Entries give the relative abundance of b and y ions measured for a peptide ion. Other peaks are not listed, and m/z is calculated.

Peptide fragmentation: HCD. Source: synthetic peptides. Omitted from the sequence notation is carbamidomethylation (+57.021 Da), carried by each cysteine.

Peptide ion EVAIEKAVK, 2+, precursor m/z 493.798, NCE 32
147.113 43 y1
229.118 48 b2
246.181 14 y2
300.155 19 b3
317.218 26 y3
344.224 25 y6 2+
379.742 72 y7 2+
413.239 3 b4
429.276 17 y8 2+
445.313 31 y4
574.356 69 y5
687.440 37 y6
741.414 4 b7
758.477 100 y7
840.483 2 b8
857.545 2 y8

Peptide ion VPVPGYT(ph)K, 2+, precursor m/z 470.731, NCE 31
147.113 7 y1
197.128 100 b2
296.197 12 b3
323.136 6 y5 2+
421.196 3 y7 2+
548.212 3 y4
613.334 1 b6
645.264 57 y5
841.386 4 y7

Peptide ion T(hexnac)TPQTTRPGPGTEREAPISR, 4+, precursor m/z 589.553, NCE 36
175.119 4 y1
414.738 5 y7 2+
456.241 1 y13 3+
508.274 1 y14 3+
543.325 3 y5
575.639 4 y16 3+
618.326 7 y17 3+
635.331 1 y12 2+
650.677 100 y18 3+
683.857 12 y13 2+
684.359 14 y19 3+
975.511 14 y18 2+

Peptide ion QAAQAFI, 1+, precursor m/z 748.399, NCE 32
132.102 3 y1
200.103 86 b2
271.140 100 b3
279.170 16 y2
350.207 3 y3
399.199 23 b4
470.236 18 b5
478.266 4 y4
617.304 10 b6

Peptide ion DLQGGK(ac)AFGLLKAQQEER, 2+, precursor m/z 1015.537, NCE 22
175.119 17 y1
304.162 22 y2
561.263 6 y4
689.321 17 y5
712.362 17 b7
760.358 36 y6
780.431 9 y13 2+
808.941 5 y14 2+
837.452 32 y15 2+
859.431 6 b8
888.453 20 y7
901.481 26 y16 2+
958.023 100 y17 2+
1001.537 20 y8
1029.536 15 b10
1114.621 6 y9
1142.620 14 b11
1171.643 33 y10
1318.711 19 y11
1341.753 6 b13
1389.749 19 y12
1597.870 7 b15
1726.912 7 b16

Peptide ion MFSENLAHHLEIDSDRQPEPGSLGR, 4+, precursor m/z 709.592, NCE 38
175.119 30 y1
232.140 5 y2
279.116 23 b2
293.669 4 y6 2+
345.224 5 y3
366.148 6 b3
432.257 4 y4
489.278 7 y5
548.797 54 y10 2+
586.331 100 y6
606.310 3 y11 2+
635.985 19 y17 3+
649.826 70 y12 2+
681.672 15 y18 3+
705.351 3 y19 3+
707.339 17 y13 2+
715.373 6 y7
743.045 3 y20 3+
763.882 28 y14 2+
781.060 5 y21 3+
812.426 45 y8
824.074 2 y22 3+
828.403 45 y15 2+
853.085 13 y23 3+
884.945 63 y16 2+
902.107 3 y24 3+
940.485 15 y9
948.439 3 b16 2+
953.474 62 y17 2+
1022.004 31 y18 2+
1057.522 16 y19 2+
1096.586 6 y10
1114.064 2 y20 2+
1171.086 3 y21 2+
1298.645 4 y12

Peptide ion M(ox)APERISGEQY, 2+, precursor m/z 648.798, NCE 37
182.081 53 y1
219.080 36 b2
310.140 6 y2
426.714 2 y7 2+
494.232 3 b9 2+
601.276 12 b5
714.360 4 b6
801.392 7 b7
852.421 11 y7
858.414 11 b8
981.464 7 y8
987.456 35 b9
1078.516 100 y9
1115.515 5 b10
1149.553 7 y10

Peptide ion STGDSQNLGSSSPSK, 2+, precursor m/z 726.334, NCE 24
147.113 4 y1
189.087 23 b2
234.145 4 y2
246.108 2 b3
331.198 48 y3
361.135 21 b4
418.230 21 y4
448.167 8 b5
502.754 1 y10 2+
505.262 17 y5
546.270 4 y11 2+
576.226 8 b6
592.294 18 y6
603.784 2 y12 2+
632.294 36 y13 2+
649.315 100 y7
682.818 14 y14 2+
690.269 10 b7
762.399 29 y8
803.353 23 b8
860.374 4 b9
876.442 42 y9
947.406 3 b10
1004.501 18 y10
1034.438 5 b11
1091.533 27 y11
1121.471 8 b12
1206.560 8 y12
1263.581 26 y13
1305.555 2 b14

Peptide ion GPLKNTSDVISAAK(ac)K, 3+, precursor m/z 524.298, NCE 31
147.113 3 y1
155.081 5 b2
268.166 3 b3
273.666 3 y5 2+
317.218 16 y2
330.208 4 y6 2+
388.255 17 y3
396.261 3 b4
407.209 17 b8 2+
456.743 4 b9 2+
459.293 23 y4
510.303 2 b5
546.325 100 y5
611.351 3 b6
659.409 37 y6
698.383 3 b7
813.410 46 b8
873.504 4 y8
912.479 47 b9
1025.563 1 b10
1175.627 1 y11

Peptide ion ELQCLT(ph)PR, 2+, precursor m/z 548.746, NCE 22
175.119 5 y1
243.134 15 b2
272.172 69 y2
363.654 8 y5 2+
371.193 9 b3
427.683 80 y6 2+
453.186 85 y3
484.225 7 y7 2+
531.223 12 b4
566.270 52 y4
644.307 5 b5
726.300 100 y5
854.359 29 y6